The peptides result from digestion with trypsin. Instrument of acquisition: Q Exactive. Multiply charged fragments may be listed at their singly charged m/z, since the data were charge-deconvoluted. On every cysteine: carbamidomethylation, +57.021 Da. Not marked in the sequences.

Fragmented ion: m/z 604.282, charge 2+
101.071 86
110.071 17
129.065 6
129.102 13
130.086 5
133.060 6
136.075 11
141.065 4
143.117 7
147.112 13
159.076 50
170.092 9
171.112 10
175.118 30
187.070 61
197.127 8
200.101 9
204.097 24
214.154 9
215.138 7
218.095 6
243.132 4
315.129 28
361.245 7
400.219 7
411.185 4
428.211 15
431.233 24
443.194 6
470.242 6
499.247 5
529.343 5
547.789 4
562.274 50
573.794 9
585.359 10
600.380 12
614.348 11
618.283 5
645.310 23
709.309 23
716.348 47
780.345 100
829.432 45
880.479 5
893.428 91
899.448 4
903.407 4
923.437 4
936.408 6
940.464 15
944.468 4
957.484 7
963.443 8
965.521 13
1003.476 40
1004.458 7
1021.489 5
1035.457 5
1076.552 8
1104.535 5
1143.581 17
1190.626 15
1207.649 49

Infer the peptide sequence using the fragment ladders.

Since the precursor at m/z 604.282 has charge 2+, its neutral mass is 1206.549 Da.

For the y series, read from the C-terminus and start from water plus a proton (19.018):
y1 175.118: +156.100 = R
y3 431.233: +256.115 = maybe Q + Q
y4 562.274: +131.041 = M
y5 709.309: +147.035 = M(+15.99)
y6 780.345: +71.036 = A
y7 893.428: +113.083 = L/I
y8 1021.489: +128.061 = Q
Intact peptide (MH+) less the final y ion: 186.07 = a gap consistent with W, or A + D, or E + G

Stepping through the b ions from the N-terminus, beginning from a proton (1.007):
b? 187.070: +186.063 = a gap consistent with W, or A + D, or E + G
b? 315.129: +128.059 = Q
b? 428.211: +113.082 = L/I
b? 499.247: +71.036 = A

Combined: [gap 186.063]QLAM(+15.99)M[gap 256.115]R. These steps give only the mass of each gap. L = Leu or Ile.

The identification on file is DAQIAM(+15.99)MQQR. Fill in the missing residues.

DA accounts for the 186.063 gap (calc. 186.064).
QQ accounts for the 256.115 gap (calc. 256.117).
Total: 1206.549 Da calculated, 1206.549 Da from the precursor.

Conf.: 0.95
Annotated peaks:
101.071 immonium Q
159.076 a2
175.118 y1
187.070 b2
200.101 internal AQ
315.129 b3
400.219 a4
411.185 b4-NH3
428.211 b4
431.233 y3
499.247 b5
562.274 y4
645.310 y5-CH4SO
709.309 y5
716.348 y6-CH4SO
780.345 y6
829.432 y7-CH4SO
893.428 y7
957.484 y8-CH4SO
1004.458 y8-NH3
1021.489 y8